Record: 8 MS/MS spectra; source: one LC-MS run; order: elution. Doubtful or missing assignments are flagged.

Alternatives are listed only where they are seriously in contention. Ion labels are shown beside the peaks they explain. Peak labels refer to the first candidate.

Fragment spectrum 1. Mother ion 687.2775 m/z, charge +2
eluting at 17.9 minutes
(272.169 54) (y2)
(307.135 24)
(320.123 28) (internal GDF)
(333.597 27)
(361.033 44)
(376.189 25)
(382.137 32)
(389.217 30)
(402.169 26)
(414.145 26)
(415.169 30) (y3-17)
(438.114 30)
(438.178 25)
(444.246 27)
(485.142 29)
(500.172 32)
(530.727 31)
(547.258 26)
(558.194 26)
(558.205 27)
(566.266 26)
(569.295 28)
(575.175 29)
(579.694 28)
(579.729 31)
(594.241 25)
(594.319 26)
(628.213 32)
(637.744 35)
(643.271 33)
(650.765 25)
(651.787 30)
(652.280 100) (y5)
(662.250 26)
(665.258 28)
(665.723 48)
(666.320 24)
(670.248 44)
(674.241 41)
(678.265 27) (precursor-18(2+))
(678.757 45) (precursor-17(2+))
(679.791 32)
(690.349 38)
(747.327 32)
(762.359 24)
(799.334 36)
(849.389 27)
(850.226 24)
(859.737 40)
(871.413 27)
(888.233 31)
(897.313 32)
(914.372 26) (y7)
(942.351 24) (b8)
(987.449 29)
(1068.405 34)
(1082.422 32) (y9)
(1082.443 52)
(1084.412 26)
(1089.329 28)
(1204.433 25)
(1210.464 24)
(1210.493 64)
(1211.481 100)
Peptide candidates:
1. YQQ[Ammonia-loss]GDFGYC[Carbamidomethyl]PR [tentative, 40%]
2. YQ[Ammonia-loss]QGDFGYC[Carbamidomethyl]PR [doubtful, 30%]
The site of the modification is ambiguous.
Observed mass: 1372.540 Da

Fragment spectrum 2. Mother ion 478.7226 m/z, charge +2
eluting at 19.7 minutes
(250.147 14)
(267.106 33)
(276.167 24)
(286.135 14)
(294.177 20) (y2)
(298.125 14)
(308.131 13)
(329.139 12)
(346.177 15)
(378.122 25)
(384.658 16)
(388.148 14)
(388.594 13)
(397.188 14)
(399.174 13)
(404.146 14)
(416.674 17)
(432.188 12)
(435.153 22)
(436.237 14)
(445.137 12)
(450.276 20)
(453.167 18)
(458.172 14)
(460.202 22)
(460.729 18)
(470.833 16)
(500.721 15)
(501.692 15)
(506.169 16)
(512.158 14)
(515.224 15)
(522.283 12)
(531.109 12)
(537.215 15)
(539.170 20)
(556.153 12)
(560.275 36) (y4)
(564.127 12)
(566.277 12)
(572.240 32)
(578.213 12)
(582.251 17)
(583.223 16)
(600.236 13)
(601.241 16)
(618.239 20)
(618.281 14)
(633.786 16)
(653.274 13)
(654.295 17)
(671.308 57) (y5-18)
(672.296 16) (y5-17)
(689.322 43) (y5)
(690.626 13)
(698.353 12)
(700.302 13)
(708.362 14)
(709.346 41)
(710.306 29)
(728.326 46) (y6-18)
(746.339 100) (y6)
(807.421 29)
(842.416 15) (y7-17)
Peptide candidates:
1. D[Dehydrated]LGEEHFK [doubtful, 20%]
2. DLGE[Dehydrated]EHFK [doubtful, 15%]
The site of the modification is ambiguous.
Observed mass: 955.431 Da

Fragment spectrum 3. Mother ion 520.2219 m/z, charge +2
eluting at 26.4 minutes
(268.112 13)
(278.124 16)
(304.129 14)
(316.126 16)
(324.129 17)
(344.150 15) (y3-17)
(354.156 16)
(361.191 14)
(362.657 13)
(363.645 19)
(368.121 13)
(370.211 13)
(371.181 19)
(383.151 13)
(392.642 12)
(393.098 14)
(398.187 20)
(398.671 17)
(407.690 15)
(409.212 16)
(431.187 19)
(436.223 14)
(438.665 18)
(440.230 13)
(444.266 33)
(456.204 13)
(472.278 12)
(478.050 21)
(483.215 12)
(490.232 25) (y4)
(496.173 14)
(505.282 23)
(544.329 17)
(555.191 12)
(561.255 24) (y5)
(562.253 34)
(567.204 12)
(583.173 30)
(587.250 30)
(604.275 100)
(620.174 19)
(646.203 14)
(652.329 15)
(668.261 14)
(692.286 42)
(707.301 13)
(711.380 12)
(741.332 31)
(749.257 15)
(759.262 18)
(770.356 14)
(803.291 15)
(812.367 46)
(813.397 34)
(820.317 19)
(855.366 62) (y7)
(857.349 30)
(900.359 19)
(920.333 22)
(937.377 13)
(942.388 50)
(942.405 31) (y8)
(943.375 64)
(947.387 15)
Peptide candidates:
1. PSYMAEGER [tentative, 60%]
Observed mass: 1038.429 Da

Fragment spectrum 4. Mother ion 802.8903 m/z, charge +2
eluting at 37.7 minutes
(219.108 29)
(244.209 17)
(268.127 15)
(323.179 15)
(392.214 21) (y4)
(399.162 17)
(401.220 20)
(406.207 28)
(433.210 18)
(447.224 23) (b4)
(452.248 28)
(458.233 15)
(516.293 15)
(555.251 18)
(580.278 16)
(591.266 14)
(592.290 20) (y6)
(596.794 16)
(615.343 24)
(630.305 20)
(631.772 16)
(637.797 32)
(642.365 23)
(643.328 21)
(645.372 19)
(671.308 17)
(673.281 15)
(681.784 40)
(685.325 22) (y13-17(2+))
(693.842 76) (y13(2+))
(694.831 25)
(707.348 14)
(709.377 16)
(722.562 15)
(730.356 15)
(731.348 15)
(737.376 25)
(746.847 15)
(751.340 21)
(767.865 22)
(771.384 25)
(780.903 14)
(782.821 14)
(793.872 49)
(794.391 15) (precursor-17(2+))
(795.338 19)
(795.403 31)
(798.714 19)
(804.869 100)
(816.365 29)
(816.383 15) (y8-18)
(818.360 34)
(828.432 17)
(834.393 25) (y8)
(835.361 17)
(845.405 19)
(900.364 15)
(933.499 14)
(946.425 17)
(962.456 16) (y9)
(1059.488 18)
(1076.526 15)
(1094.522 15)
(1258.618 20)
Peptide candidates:
1. AFLDT[Dehydrated]LQNQAEASSK [doubtful, 35%]
Observed mass: 1603.766 Da

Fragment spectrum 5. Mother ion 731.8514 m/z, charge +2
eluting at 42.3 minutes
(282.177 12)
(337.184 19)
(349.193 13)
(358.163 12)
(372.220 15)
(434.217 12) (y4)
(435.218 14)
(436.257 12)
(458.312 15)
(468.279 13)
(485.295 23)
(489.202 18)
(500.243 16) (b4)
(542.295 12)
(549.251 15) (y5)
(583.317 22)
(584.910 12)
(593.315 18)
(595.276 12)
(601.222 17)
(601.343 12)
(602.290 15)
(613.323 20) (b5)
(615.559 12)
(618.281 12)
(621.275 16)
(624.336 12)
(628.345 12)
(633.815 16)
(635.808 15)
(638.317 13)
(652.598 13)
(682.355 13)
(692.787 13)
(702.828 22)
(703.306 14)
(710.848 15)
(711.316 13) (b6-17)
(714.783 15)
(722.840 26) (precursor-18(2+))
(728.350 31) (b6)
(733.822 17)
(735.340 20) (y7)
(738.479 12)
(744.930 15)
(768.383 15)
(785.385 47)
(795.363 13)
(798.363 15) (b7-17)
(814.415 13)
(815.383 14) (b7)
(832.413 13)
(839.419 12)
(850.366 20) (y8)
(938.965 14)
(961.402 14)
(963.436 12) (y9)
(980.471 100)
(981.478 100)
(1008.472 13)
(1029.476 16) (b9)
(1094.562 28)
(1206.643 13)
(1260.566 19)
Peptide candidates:
1. QLFE[Dehydrated]IDSVDTEGK [fairly confident, 85%]
Modifications: dehydration on E4
Explained intensity: 19%
Observed mass: 1461.688 Da

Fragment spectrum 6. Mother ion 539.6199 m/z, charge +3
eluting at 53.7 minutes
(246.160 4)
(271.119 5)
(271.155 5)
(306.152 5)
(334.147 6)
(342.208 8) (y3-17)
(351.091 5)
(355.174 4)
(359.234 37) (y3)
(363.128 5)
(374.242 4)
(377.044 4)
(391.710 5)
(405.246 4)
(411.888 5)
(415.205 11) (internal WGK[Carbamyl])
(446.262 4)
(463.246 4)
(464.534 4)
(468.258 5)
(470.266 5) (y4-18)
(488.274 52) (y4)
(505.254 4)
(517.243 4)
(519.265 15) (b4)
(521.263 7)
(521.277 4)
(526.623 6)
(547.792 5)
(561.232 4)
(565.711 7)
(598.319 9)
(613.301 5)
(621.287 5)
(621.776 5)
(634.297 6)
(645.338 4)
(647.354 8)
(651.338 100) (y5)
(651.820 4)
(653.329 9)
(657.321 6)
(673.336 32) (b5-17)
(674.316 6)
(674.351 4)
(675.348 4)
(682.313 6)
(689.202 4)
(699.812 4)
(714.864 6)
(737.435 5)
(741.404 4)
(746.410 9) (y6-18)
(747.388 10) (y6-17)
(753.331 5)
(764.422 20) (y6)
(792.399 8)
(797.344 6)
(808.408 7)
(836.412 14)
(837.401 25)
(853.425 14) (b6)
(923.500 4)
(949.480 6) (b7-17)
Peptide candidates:
1. KFWGK[Carbamyl]YLYEIAR [leaning, 80%]
2. K[Carbamyl]FWGKYLYEIAR [doubtful, 10%]
The site of the modification is ambiguous.
Observed mass: 1615.838 Da

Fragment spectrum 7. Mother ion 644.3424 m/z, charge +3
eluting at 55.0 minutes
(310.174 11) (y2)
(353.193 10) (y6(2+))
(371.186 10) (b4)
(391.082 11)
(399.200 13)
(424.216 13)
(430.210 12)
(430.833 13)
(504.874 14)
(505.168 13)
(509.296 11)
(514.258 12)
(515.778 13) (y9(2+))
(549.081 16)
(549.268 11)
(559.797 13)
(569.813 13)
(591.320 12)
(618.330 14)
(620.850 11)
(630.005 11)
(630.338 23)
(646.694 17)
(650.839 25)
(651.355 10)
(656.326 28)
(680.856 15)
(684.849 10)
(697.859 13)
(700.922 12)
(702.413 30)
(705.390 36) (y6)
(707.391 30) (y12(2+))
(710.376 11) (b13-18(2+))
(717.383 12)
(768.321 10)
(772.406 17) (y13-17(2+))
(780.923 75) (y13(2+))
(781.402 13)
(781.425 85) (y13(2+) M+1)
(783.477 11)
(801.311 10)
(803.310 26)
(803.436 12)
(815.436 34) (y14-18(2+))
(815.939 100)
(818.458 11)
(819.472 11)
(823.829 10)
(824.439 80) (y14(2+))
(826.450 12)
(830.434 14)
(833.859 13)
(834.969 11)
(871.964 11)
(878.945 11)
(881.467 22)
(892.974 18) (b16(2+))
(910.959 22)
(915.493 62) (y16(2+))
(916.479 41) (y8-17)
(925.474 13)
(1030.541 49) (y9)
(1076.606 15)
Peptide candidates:
1. TS[Dehydrated]LSFLNRPDLPNLAYK [tentative, 45%]
2. TSLS[Dehydrated]FLNRPDLPNLAYK [doubtful, 35%]
3. T[Dehydrated]SLSFLNRPDLPNLAYK [doubtful, 10%]
The site of the modification is ambiguous.
Observed mass: 1930.005 Da

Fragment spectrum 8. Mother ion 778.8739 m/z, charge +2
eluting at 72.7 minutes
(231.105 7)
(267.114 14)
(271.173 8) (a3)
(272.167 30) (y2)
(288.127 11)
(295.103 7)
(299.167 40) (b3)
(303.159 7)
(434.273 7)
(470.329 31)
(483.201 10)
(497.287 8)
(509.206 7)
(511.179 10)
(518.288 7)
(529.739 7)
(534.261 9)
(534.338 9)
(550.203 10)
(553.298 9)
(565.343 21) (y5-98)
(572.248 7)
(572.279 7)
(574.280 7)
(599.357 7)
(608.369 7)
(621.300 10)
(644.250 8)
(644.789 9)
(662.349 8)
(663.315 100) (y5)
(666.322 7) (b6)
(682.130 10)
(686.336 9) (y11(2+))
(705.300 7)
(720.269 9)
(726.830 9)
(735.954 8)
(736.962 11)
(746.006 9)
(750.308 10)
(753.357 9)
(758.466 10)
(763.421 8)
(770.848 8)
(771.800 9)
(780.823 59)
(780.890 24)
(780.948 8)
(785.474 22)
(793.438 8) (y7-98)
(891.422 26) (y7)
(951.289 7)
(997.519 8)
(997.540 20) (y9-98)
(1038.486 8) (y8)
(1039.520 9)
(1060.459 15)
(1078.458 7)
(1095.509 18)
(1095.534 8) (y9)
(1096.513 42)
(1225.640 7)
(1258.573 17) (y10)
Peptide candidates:
1. NALYGFDIPLT[Phospho]PR [confident, 98%]
Modifications: phosphorylation on T11
Explained intensity: 34%
Observed mass: 1555.733 Da

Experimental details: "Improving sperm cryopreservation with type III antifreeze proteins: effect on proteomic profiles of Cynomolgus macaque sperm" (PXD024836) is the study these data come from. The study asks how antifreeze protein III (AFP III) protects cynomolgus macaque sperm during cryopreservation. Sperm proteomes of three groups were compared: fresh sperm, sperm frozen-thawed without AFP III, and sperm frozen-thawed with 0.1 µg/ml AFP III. Washed sperm were sonicated in lysis buffer, and protein was quantified by BCA and digested with trypsin. Peptides were separated on a 25 cm C18 column with a nanoElute UHPLC and analysed label-free on a timsTOF Pro in PASEF mode. Conditions of this sample: organism: Macaca fascicularis; material: sperm. Proteolysis was carried out with trypsin. Measurements were performed with timsTOF Pro as the instrument.